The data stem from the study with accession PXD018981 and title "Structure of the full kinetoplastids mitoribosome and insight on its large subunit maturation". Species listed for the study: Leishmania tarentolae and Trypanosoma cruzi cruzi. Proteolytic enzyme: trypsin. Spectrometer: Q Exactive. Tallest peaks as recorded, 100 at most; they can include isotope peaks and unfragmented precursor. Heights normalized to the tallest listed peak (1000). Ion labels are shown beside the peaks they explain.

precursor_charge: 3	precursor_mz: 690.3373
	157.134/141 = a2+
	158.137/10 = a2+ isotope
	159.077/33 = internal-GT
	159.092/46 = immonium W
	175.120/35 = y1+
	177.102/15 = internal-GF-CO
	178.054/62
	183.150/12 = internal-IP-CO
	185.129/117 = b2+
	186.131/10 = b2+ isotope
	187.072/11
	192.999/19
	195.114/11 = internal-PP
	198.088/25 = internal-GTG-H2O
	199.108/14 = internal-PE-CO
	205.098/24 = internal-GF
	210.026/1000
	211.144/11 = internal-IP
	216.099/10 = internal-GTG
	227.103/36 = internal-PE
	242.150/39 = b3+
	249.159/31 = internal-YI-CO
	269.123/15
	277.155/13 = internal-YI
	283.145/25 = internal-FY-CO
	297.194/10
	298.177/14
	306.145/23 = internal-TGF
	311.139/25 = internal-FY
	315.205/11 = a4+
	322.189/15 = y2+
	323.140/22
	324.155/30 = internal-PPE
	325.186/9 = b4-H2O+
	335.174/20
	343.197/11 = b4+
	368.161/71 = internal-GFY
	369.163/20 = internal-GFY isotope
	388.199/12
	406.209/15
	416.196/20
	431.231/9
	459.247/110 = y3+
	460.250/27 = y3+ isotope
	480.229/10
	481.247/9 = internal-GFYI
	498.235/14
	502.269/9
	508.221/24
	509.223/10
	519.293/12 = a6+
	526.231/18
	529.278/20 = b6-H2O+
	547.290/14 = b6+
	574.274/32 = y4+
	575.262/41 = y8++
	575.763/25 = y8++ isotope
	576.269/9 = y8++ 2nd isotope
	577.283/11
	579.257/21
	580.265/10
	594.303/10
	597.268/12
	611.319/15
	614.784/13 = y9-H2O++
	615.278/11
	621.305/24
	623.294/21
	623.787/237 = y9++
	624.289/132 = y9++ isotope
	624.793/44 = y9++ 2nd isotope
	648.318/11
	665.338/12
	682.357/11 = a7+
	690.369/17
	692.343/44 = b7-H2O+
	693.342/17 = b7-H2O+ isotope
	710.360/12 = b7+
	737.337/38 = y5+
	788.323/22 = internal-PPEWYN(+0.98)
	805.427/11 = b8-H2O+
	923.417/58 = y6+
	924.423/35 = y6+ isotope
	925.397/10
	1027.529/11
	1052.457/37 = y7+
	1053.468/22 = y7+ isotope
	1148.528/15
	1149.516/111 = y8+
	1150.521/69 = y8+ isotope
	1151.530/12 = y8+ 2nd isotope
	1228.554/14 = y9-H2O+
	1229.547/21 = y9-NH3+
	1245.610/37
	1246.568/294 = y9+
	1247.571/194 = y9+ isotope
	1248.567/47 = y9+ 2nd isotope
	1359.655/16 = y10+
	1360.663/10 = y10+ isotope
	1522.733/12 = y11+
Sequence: LAGTGFYIPPEWYN(+0.98)HFR [confident, 99%]
Modifications: deamidation on N14; Calculated monoisotopic mass: 2067.9843 Da; Cleavages seen: 14 of 16; Source protein: Uncharacterized protein (LtaPh_1500700, A0A640KBX9); Observed mass: 2067.990 Da; Order not shown by the fragments: L1-A2, G5-F6